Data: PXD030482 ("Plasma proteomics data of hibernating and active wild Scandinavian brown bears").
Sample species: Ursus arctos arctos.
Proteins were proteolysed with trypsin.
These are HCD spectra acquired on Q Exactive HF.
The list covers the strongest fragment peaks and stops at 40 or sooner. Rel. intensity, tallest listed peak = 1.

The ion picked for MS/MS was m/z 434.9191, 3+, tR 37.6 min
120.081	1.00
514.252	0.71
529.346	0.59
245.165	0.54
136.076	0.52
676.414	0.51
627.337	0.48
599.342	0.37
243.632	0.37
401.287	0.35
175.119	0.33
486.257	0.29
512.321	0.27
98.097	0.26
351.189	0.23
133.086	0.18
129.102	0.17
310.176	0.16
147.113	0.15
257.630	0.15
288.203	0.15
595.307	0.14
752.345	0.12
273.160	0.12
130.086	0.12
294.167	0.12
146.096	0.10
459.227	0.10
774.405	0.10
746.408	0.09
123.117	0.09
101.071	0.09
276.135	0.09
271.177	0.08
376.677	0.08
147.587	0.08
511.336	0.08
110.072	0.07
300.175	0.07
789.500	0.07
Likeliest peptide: RHGYLFQLLR
Confidence in the match: confident
Mods: none; Molecular formula: C61H95N19O13; Monoisotopic mass: 1301.7357 Da; Error: -0.2 ppm; Matched intensity: 71%; Bonds covered: 8 of 9; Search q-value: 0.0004; Measured neutral mass: 1301.735 Da; Order not fixed by the main ion series: R1-H2
Interpreted peaks:
m/z 101.071: Imm-Q
m/z 110.072: Imm-H
m/z 120.081: Imm-F
m/z 136.076: Imm-Y
m/z 147.587: b2++
m/z 175.119: y1
m/z 257.630: b4++
m/z 271.177: y2-NH3
m/z 276.135: int(FQ)
m/z 288.203: y2
m/z 294.167: b2
m/z 351.189: b3
m/z 401.287: y3
m/z 486.257: a4
m/z 511.336: y4-H2O
m/z 512.321: y4-NH3
m/z 514.252: b4
m/z 529.346: y4
m/z 599.342: a5
m/z 627.337: b5
m/z 676.414: y5
m/z 746.408: a6
m/z 774.405: b6
m/z 789.500: y6